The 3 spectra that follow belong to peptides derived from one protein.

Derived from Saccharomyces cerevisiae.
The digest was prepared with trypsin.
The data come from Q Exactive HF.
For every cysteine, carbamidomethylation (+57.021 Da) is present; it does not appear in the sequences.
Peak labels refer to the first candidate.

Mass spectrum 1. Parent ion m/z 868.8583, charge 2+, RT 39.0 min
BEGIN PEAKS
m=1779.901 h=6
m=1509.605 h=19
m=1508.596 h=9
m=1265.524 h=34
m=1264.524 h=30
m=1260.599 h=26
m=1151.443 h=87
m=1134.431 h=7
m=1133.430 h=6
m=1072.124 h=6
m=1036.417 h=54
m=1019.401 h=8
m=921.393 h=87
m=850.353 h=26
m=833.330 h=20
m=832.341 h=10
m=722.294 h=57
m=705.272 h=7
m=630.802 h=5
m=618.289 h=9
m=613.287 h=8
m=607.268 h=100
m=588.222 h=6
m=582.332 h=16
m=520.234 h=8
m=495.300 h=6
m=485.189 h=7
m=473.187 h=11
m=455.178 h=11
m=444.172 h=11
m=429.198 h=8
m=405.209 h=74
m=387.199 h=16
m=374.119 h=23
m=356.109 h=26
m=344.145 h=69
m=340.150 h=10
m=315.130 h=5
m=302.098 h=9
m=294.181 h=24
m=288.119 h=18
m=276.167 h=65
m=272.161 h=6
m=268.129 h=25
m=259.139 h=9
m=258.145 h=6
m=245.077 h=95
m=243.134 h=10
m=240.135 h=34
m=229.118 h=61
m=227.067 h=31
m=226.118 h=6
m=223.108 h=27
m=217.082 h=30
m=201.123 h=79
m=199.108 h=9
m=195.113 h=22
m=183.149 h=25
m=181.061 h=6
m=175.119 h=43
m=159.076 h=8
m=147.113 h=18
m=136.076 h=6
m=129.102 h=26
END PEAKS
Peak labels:
ion	m/z
y1	175.119
y2	276.167
y3	405.209
y4	520.234
y5	607.268
y6	722.294
y7	850.353
y8	921.393
y9	1036.417
y10	1151.443
y11	1264.524
y13	1508.596
b2	229.118
b3	344.145
b4	473.187
y2-NH3	259.139
y3-H2O	387.199
y6-NH3	705.272
y7-H2O	832.341
y7-NH3	833.330
y10-H2O	1133.430
b4-H2O	455.178
a2	201.123
int(ED-CO)	217.082
int(ED-H2O)	227.067
int(EL)	243.134
int(ED)	245.077
int(DDA)	302.098
int(DAQ)	315.130
int(EDE-H2O)	356.109
int(EDE)	374.119
y10-H2O iso1	1134.431
y11 iso1	1265.524
Sequences that fit:
  VEDELDDAQDSDETR [very strong]

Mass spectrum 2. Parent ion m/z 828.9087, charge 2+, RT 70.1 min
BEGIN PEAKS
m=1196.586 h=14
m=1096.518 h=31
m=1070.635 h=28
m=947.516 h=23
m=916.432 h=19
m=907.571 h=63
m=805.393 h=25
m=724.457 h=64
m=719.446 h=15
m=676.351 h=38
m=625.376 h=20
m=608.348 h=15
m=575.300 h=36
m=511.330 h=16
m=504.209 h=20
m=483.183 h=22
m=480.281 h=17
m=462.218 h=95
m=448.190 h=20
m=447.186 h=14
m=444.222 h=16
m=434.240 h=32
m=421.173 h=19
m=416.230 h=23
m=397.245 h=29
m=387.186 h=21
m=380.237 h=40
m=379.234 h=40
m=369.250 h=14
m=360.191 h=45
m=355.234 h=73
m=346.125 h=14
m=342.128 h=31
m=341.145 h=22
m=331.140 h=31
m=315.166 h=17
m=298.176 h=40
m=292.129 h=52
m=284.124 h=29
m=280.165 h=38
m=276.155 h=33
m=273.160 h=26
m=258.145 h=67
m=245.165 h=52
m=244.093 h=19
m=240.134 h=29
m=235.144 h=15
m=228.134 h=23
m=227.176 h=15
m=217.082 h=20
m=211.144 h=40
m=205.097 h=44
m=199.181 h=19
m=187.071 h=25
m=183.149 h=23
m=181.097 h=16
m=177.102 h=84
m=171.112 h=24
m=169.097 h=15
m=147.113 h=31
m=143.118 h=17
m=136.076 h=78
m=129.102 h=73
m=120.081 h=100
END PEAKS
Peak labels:
ion	m/z
y1	147.113
y2	276.155
y4	462.218
y5	575.300
y6	676.351
y7	805.393
y9	1096.518
b2	205.097
b3	292.129
y1-H2O	129.102
y2-H2O	258.145
y3-H2O	387.186
y8-NH3	916.432
b4-H2O	331.140
b5-H2O	444.222
a2	177.102
int(YQE)	421.173
immonium F	120.081
immonium Y	136.076
Sequences that fit:
  GFSGLVYQETIGEEK [very strong]

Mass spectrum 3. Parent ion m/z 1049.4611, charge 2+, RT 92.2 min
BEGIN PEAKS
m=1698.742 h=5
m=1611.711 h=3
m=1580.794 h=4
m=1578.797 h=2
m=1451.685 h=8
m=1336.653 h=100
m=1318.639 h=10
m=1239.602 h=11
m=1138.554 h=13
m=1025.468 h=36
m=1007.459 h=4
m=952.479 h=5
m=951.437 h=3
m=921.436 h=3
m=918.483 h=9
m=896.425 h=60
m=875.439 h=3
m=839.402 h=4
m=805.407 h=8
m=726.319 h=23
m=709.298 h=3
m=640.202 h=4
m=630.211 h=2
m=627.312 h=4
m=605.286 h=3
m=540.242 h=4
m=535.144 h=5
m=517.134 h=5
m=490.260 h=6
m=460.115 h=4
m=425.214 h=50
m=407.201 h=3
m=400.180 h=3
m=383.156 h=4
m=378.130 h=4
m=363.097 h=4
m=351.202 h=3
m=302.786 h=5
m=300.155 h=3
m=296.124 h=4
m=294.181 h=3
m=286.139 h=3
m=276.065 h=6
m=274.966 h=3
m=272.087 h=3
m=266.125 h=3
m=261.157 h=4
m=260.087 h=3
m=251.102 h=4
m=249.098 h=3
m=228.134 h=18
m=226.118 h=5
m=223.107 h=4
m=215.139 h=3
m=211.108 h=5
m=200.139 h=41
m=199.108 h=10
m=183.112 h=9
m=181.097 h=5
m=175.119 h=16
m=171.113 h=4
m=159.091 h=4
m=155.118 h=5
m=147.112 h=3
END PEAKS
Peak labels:
ion	m/z
y1	175.119
y3	425.214
y4	540.242
y5	726.319
y6	839.402
y7	896.425
y8	1025.468
y9	1138.554
y10	1239.602
y11	1336.653
y12	1451.685
y13	1611.711
y14	1698.742
b2	228.134
b4	400.180
y3-H2O	407.201
y5-NH3	709.298
y8-H2O	1007.459
y11-H2O	1318.639
b2-NH3	211.108
b4-NH3	383.156
a2	200.139
int(IG)	171.113
int(PT-H2O)	181.097
int(PT)	199.108
int(TI)	215.139
int(SY-CO)	223.107
int(SY)	251.102
int(GDS)	260.087
int(CD)	276.065
int(IGD)	286.139
int(IEG)	300.155
int(DSC)	363.097
immonium W	159.091
Sequences that fit:
  NIGDSCDPTIEGIWDSYR [very strong]

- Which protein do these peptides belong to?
  T-complex protein 1 subunit zeta (CCT6, P39079).

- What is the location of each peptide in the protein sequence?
  GFSGLVYQETIGEEK (349-363), VEDELDDAQDSDETR (473-487), NIGDSCDPTIEGIWDSYR (494-511).

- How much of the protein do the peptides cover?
  The peptides include 48 of the 546 residues of the protein (9%).